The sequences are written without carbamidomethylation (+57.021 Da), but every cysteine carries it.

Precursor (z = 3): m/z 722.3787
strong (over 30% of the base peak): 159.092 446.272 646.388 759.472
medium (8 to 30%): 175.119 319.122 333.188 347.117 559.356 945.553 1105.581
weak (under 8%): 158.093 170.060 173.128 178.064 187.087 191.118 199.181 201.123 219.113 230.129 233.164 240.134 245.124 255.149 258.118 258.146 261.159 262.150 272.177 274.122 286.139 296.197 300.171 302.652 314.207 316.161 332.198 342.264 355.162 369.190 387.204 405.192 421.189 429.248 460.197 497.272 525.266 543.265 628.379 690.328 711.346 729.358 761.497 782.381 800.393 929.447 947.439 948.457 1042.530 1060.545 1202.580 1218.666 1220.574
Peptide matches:
* EKDGIWAFLCWLSILASR, near certain
Mods: only the fixed ones; Elemental formula: C101H153N25O26S; Monoisotopic mass: 2164.1139 Da; Intensity explained: 91%; Bond coverage: 14 of 17; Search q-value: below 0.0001; Protein: phosphoglucomutase (alpha-D-glucose-1,6-bisphosphate-dependent) (EmuJ_000943900, A0A068YB15); Protein positions: 397-414; Species: Echinococcus multilocularis; Precursor neutral mass: 2164.114 Da; Order not shown by the fragments: E1-K2, G4-W6
Peak assignments:
y(1)-NH3+: 158.093
imm W: 159.092
internal LS-CO: 173.128
y(1)+: 175.119
b(3)++: 187.087
internal AF-CO: 191.118
internal LS: 201.123
internal AF: 219.113
internal FL-CO: 233.164
b(2)-H2O+: 240.134
y(2)-NH3+: 245.124
b(2)+: 258.146
internal FL: 261.159
y(2)+: 262.150
internal IW-CO: 272.177
internal LC: 274.122
internal DGI: 286.139
internal LSI-H2O: 296.197
internal IW: 300.171
internal LSI: 314.207
y(3)-NH3+: 316.161
internal CW-CO: 319.122
internal AFL: 332.198
y(3)+: 333.188
internal CW: 347.117
b(3)-H2O+: 355.162
internal WLS-H2O: 369.190
internal WLS: 387.204
internal WAF: 405.192
internal FLC: 421.189
y(4)-NH3+: 429.248
y(4)+: 446.272
internal LCW: 460.197
b(5)-H2O+: 525.266
y(5)+: 559.356
y(6)-H2O+: 628.379
y(6)+: 646.388
b(6)-H2O+: 711.346
b(6)+: 729.358
y(7)+: 759.472
b(7)-H2O+: 782.381
b(7)+: 800.393
b(8)-H2O+: 929.447
y(8)+: 945.553
b(9)-H2O+: 1042.530
b(9)+: 1060.545
y(9)+: 1105.581
y(10)+: 1218.666
b(10)+: 1220.574

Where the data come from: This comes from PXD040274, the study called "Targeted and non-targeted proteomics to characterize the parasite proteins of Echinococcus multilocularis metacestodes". Sample species: Echinococcus multilocularis. Experimental condition: material: metacestode vesicle tissue; method: nanoLC C18, Q Exactive, data-dependent label-free. Proteolysis was carried out with trypsin. Peptides were fragmented with HCD.